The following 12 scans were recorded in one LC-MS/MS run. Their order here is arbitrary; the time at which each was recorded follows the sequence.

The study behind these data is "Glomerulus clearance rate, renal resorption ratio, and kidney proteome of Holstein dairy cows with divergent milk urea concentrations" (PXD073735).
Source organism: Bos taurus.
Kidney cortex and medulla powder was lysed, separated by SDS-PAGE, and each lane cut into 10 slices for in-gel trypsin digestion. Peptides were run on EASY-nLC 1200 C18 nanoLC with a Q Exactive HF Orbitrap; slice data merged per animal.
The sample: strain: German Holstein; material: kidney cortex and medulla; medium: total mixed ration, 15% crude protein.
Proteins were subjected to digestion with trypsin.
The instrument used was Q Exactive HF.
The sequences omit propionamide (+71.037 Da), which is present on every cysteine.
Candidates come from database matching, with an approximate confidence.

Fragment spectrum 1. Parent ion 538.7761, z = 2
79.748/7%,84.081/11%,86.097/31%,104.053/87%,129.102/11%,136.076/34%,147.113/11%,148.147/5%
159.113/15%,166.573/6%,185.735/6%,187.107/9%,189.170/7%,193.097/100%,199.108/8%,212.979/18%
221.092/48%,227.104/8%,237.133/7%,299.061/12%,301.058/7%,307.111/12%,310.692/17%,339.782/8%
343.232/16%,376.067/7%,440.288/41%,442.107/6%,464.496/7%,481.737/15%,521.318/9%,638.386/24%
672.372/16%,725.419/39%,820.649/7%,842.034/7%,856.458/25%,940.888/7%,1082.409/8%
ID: GYMSTPPPVK
Estimated probability: 0.99
Ion assignments: a2 = 193.097, immonium M = 104.053, b2 = 221.092, y4 = 440.288, y7 = 725.419, immonium Y = 136.076, y8 = 856.458, y6 = 638.386, y6-H2O++ = 310.692, y3 = 343.232, y1 = 147.113, y1-H2O = 129.102, immonium K-NH3 = 84.081, int TP = 199.108
Retention time: 38.0 min

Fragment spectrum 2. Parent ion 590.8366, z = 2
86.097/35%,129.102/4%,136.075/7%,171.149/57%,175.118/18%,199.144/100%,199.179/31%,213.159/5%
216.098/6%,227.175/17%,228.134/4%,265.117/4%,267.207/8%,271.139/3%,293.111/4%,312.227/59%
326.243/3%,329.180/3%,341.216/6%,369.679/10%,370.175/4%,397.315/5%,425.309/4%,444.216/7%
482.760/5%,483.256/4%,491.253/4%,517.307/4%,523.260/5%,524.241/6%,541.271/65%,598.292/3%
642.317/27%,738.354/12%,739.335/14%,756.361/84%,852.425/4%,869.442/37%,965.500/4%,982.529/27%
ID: VVLINTPPGDR
Estimated probability: 0.99
Ion assignments: b2 = 199.144, y7 = 756.361, y5 = 541.271, b3 = 312.227, a2 = 171.149, y8 = 869.442, immonium L/I = 86.097, int LI-CO = 199.179, y9 = 982.529, y6 = 642.317, y1 = 175.118, int LI = 227.175, y7-NH3 = 739.335, y7-H2O = 738.354, y7-H2O++ = 369.679, y4 = 444.216, y5-NH3 = 524.241, int LIN = 341.216, int NT = 216.098, y9-H2O++ = 482.760, a4 = 397.315, int VL = 213.159, y5-H2O = 523.260, y8-NH3 = 852.425, y9-NH3++ = 483.256, int IN = 228.134, y7-NH3++ = 370.175, b4 = 425.309, y9-NH3 = 965.500, int INT = 329.180, y5++ = 271.139, int VLI = 326.243
Retention time: 48.1 min

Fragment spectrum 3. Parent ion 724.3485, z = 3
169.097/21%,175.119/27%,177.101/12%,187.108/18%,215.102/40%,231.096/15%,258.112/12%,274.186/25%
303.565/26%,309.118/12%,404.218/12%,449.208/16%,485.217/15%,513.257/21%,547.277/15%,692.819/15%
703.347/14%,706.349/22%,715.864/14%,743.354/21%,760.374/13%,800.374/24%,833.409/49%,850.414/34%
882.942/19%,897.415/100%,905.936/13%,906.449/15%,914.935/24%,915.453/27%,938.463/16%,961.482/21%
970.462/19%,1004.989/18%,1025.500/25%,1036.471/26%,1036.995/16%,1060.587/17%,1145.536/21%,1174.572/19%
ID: VDQETLTEMVKPSIDYM[+15.9949]R
Estimated probability: 0.99
Ion assignments: y7 = 897.415, y7-CH4SO = 833.409, b2 = 215.102, y14++ = 850.414, y1 = 175.119, y17++ = 1036.471, y8 = 1025.500, y6 = 800.374, y15++ = 914.935, y8++ = 513.257, y12++ = 743.354, y15-CH4SO++ = 882.942, y16-NH3++ = 970.462, a2 = 187.108, y7++ = 449.208, y3 = 485.217, int ET = 231.096, y15-H2O++ = 905.936
Retention time: 68.6 min

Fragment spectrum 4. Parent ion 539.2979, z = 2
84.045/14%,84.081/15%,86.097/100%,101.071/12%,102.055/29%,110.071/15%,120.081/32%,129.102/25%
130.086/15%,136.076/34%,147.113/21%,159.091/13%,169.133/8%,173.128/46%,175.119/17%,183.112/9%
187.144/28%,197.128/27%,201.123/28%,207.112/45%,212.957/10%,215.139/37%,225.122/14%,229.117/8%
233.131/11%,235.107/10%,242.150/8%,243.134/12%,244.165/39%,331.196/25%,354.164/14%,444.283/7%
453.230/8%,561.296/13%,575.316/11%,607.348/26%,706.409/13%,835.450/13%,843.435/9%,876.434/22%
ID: ELEVYISPK
Estimated probability: 0.90
Ion assignments: immonium L/I = 86.097, int IS-CO = 173.128, y2 = 244.165, a2 = 215.139, immonium Y = 136.076, a1 = 102.055, int IS = 201.123, y5 = 607.348, y1-H2O = 129.102, y3 = 331.196, y1 = 147.113, immonium K-NH3 = 84.081, y1-NH3 = 130.086, b2-H2O = 225.122, immonium E-H2O = 84.045, b3-H2O = 354.164, y6 = 706.409, y7 = 835.450, b2 = 243.134, int IS-H2O = 183.112, b4-H2O = 453.230, int EV = 229.117, y4 = 444.283
Retention time: 55.0 min

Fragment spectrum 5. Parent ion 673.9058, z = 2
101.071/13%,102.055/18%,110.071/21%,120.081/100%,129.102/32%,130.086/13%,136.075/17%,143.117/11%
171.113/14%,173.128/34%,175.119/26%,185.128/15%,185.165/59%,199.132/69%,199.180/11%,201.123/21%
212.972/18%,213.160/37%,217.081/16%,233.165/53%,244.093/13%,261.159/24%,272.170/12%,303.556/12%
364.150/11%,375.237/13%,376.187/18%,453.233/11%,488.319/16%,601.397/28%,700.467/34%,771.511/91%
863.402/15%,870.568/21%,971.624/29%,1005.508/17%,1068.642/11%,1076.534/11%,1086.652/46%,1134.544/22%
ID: LFDTVAVLLSLR
Estimated probability: 0.99
Ion assignments: immonium F = 120.081, y7 = 771.511, int VL-CO = 185.165, a2 = 233.165, y10 = 1086.652, int VL = 213.160, y6 = 700.467, int TV-CO = 173.128, y9 = 971.624, y5 = 601.397, y1 = 175.119, b2 = 261.159, y8 = 870.568, int TV = 201.123, b3 = 376.187, int DT = 217.081, y4 = 488.319, int VA = 171.113, y3 = 375.237, int VA-CO = 143.117, y10-H2O = 1068.642, int FDT = 364.150
Retention time: 90.3 min

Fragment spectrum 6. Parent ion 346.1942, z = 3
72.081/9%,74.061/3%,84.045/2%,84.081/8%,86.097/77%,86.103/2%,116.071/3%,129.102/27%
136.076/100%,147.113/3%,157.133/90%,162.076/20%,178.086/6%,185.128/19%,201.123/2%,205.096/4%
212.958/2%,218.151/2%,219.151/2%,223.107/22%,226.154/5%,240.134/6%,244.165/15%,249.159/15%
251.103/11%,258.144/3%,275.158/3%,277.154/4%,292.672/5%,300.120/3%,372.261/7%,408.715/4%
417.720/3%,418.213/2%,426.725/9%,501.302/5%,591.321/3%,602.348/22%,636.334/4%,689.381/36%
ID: ALYSTEKPK
Estimated probability: 0.99
Ion assignments: immonium Y = 136.076, a2 = 157.133, immonium L/I = 86.097, y6 = 689.381, y1-H2O = 129.102, y5 = 602.348, int YS-CO = 223.107, b2 = 185.128, y2 = 244.165, int LY-CO = 249.159, int YS = 251.103, y7++ = 426.725, immonium K-NH3 = 84.081, y3 = 372.261, int EK-H2O = 240.134, y2-H2O = 226.154, y4 = 501.302, y5-H2O++ = 292.672, int LY = 277.154, y1 = 147.113, int EK = 258.144, y1++ = 74.061, y7-H2O++ = 417.720, y7-NH3++ = 418.213, immonium E-H2O = 84.045
Retention time: 20.9 min

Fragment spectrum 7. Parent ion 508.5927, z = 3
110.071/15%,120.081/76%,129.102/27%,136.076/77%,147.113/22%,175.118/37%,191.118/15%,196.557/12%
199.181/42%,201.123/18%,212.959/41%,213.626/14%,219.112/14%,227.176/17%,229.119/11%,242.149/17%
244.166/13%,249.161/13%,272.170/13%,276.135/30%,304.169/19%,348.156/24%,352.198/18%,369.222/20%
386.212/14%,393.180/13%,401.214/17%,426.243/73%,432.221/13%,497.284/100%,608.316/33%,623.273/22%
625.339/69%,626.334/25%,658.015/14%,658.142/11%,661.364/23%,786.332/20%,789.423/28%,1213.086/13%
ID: FAEFQYLQAGPPR
Estimated probability: 0.99
Ion assignments: y5 = 497.284, immonium Y = 136.076, immonium F = 120.081, y4 = 426.243, y6 = 625.339, y1 = 175.118, y6-NH3 = 608.316, int FQ = 276.135, b3 = 348.156, b5 = 623.273, y3 = 369.222, b6 = 786.332, y3-NH3 = 352.198, int LQ = 242.149, a2 = 191.118, y4++ = 213.626, b2 = 219.112, y2 = 272.170
Retention time: 68.8 min

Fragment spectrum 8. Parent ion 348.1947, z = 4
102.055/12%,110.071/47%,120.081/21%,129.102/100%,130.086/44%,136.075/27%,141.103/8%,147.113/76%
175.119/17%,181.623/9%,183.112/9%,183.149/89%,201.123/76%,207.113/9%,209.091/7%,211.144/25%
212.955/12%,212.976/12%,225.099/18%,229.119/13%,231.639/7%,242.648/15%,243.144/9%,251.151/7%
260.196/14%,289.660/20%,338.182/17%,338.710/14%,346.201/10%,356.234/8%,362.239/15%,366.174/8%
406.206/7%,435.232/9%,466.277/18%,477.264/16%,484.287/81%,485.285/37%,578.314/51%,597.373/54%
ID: NKLEVDITDSKK
Estimated probability: 0.99
Ion assignments: y1-H2O = 129.102, y1 = 147.113, y5 = 578.314, y1-NH3 = 130.086, y5++ = 289.660, y4 = 477.264, y3 = 362.239, immonium E = 102.055, y6++ = 346.201, y3++ = 181.623, b2 = 243.144
Retention time: 35.5 min

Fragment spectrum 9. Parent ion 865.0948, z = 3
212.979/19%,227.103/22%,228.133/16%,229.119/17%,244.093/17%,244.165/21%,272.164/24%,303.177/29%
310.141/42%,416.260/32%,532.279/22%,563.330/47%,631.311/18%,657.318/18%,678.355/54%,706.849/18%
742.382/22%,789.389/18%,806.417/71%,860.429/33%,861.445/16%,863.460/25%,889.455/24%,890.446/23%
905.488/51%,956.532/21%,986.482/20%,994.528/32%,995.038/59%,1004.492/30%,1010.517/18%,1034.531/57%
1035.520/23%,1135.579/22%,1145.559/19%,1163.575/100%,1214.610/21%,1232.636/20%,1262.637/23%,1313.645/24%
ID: TGILM[+15.9949]LNMGGPETVEEVQDFLQR
Estimated probability: 0.98
Ion assignments: y9 = 1163.575, y6 = 806.417, y8 = 1034.531, y5 = 678.355, y7 = 905.488, y4 = 563.330, y3 = 416.260, b10 = 1004.492, y2 = 303.177, b3 = 272.164, b13-H2O = 1313.645, b8 = 890.446, y10 = 1262.637, b7-NH3 = 742.382, int PE = 227.103, b5 = 532.279, a3 = 244.165, b10-H2O = 986.482, y9-H2O = 1145.559, y6-NH3 = 789.389, int VE = 229.119, int QD = 244.093, int LN = 228.133
Retention time: 85.7 min

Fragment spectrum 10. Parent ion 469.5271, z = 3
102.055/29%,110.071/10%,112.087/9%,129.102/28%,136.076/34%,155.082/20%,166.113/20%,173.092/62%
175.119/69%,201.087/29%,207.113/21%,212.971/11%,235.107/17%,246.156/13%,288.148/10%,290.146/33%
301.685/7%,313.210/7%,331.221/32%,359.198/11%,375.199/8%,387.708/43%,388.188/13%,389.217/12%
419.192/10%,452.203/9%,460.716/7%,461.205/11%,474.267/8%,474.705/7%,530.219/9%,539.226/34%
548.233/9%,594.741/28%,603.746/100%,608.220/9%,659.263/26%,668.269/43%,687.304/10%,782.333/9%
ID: AEEERDEEEDR
Estimated probability: 0.99
Ion assignments: y9++ = 603.746, y1 = 175.119, a2 = 173.092, y10++ = 668.269, y8++ = 539.226, y2 = 290.146, b2 = 201.087, immonium E = 102.055, y9-H2O++ = 594.741, y5-H2O = 659.263, y3 = 419.192, y4-H2O = 530.219, y4 = 548.233, b10-NH3++ = 608.220, immonium R-NH3 = 112.087, y7++ = 474.705
Retention time: 9.2 min

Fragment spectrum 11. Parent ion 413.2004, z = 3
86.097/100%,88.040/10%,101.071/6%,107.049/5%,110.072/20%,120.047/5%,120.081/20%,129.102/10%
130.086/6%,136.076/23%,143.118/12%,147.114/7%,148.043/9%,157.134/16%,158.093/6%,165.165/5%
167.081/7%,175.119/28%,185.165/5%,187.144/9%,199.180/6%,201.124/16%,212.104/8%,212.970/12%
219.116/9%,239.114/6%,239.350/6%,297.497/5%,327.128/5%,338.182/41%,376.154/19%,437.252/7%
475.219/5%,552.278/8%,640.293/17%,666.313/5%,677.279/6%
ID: DLM[+15.9949]VPNDVYR
Estimated probability: 0.99
Ion assignments: immonium L/I = 86.097, y2 = 338.182, y1 = 175.119, immonium Y = 136.076, b3 = 376.154, a2 = 201.124, a1 = 88.040, y4 = 552.278, int PN = 212.104, y3 = 437.252, y1-NH3 = 158.093, int PND = 327.128, b4 = 475.219
Retention time: 52.8 min

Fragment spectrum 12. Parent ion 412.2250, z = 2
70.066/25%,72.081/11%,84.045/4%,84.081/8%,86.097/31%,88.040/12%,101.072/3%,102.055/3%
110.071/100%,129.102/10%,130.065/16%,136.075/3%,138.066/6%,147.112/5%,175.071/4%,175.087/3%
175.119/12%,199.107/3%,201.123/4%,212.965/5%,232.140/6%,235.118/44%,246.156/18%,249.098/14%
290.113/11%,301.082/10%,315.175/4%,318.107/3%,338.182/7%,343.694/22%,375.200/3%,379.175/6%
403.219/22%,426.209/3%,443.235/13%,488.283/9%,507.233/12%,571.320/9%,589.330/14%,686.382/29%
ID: HPTLEAR
Estimated probability: 0.99
Ion assignments: immonium H = 110.071, b2 = 235.118, immonium L/I = 86.097, y6 = 686.382, immonium P = 70.066, prec-H2O++ = 403.219, y6++ = 343.694, y2 = 246.156, y5 = 589.330, y1 = 175.119, y5-H2O = 571.320, y4 = 488.283, immonium E-H2O = 84.045, int PT = 199.107, immonium E = 102.055, y3 = 375.200
Retention time: 16.9 min